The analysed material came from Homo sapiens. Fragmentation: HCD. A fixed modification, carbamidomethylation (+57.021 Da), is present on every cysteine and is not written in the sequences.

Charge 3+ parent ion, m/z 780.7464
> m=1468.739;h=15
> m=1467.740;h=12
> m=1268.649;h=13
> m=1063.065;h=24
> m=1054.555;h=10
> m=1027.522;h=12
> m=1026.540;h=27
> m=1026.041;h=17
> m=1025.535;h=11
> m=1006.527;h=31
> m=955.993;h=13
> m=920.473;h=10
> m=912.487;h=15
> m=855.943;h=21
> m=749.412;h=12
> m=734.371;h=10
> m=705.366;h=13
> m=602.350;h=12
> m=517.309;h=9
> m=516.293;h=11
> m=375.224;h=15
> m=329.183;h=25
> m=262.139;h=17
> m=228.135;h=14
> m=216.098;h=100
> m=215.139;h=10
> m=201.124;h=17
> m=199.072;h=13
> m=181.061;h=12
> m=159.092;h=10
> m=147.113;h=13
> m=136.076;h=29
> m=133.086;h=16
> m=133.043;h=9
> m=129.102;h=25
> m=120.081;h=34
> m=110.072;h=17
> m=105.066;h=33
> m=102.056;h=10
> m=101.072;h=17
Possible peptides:
#1 SQLTSLSGVAQKNYFN[+0.9840]ILDKI | 0.75
#2 SQLTSLSGVAQKN[+0.9840]YFNILDKI | 0.10
#3 SQLTSLSGVAQ[+0.9840]KNYFNILDKI | 0.05
Source protein: F-box only protein 25 (FBXO25, Q8TCJ0)
Taxon: Homo sapiens
Observed mass: 2339.217 Da
Peak assignments, assuming the first: b2 = 216.098, imm F = 120.081, y18++ = 1006.527, imm Y = 136.076, y8 = 1026.540, b3 = 329.183, y19++ = 1063.065, y15++ = 855.943, y16++ = 912.487, y12 isotope = 1468.739, y3 = 375.224, y17++ = 955.993, b2-NH3 = 199.072, y12 = 1467.740, b11-H2O = 1054.555